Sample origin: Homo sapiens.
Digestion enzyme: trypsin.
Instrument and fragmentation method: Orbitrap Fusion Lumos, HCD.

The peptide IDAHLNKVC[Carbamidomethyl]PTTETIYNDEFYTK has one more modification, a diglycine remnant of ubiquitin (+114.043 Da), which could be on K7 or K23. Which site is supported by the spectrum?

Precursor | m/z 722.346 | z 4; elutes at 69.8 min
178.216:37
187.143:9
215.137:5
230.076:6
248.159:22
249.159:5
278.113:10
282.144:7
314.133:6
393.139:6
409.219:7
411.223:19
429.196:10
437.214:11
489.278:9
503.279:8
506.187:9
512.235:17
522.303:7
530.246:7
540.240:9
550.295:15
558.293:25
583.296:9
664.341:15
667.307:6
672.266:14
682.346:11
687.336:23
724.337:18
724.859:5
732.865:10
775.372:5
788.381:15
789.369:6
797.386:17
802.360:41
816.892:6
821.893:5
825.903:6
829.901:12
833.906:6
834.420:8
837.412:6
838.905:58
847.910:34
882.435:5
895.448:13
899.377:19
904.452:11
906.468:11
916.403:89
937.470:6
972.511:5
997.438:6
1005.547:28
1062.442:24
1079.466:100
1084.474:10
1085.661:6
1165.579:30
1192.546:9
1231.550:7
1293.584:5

y6 at 802.360, b14(2+) at 847.910 and y8 at 1079.466 can be matched with the modification on K7, but not with it on K23. The site is K7, that is, IDAHLNK[GG]VC[Carbamidomethyl]PTTETIYNDEFYTK.

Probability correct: 0.99
Peak identities:
- y8, 1079.466
- y7, 916.403
- b14-H2O(2+), 838.905
- y6, 802.360
- b14(2+), 847.910
- b9, 1165.579
- b8, 1005.547
- y4, 558.293
- y8-NH3, 1062.442
- y5, 687.336
- y2, 248.159
- y7-NH3, 899.377
- y3, 411.223
- b13(2+), 797.386
- b5, 550.295
- b13-H2O(2+), 788.381
- b6, 664.341
- b15-H2O(2+), 895.448
- b7, 906.468
- b15(2+), 904.452
- b11(2+), 682.346
- b4, 437.214
- internal-YN, 278.113
- b12(2+), 732.865
- internal-PTTE, 429.196
- b9(2+), 583.296
- y8(2+), 540.240
- internal-NDEF, 506.187
- internal-TI-CO, 187.143
- y9, 1192.546
- b8(2+), 503.279
- internal-PTTET, 530.246
- a5, 522.303
- b3-H2O, 282.144
- a4, 409.219
- internal-YND, 393.139
- internal-ND, 230.076
- internal-TI, 215.137
- y10, 1293.584